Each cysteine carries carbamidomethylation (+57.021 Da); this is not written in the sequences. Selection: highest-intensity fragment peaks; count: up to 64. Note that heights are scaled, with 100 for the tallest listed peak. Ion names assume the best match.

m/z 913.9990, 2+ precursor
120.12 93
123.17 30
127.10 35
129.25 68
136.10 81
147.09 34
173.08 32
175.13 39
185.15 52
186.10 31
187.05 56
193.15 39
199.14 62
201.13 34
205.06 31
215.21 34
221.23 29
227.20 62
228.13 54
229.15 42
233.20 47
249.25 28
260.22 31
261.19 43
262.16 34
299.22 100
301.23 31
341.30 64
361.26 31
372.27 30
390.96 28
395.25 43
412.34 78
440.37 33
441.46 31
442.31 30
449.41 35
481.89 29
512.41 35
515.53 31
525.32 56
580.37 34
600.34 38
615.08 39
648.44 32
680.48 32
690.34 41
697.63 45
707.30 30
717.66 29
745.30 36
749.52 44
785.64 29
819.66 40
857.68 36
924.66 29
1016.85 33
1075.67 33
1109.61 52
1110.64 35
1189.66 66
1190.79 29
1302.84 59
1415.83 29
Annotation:
147.09: y1 +K
361.26: y3 +LT
648.44: y6 +ASE
749.52: y7 +T
1075.67: y9 +YY
1189.66: y10 +N
1302.84: y11 +I
1415.83: y12 +L
857.68: y15++ +LNA
227.20: b2 +IL
341.30: b3 +N
412.34: b4 +A
525.32: b5 +L
395.25: b4-NH3
136.10: immonium Y
1190.79: y10 isotope
Top hit: ILNALINYYTASELTK
Estimated probability: 99%
Theoretical neutral mass: 1825.9826 Da
Precursor error: +0.5 ppm
Matched intensity: 29%

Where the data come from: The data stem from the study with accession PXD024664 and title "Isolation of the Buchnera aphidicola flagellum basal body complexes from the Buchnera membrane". Species of origin: Buchnera aphidicola str. APS (Acyrthosiphon pisum). Sample conditions: strain: APS (symbiont of Acyrthosiphon pisum); material: Buchnera cells isolated from pea aphids; host: Acyrthosiphon pisum line LSR1, 4th instar. Proteolytic enzyme: trypsin. Measured on Orbitrap Fusion. Fragment masses are of low resolution, good to about 0.5 m/z.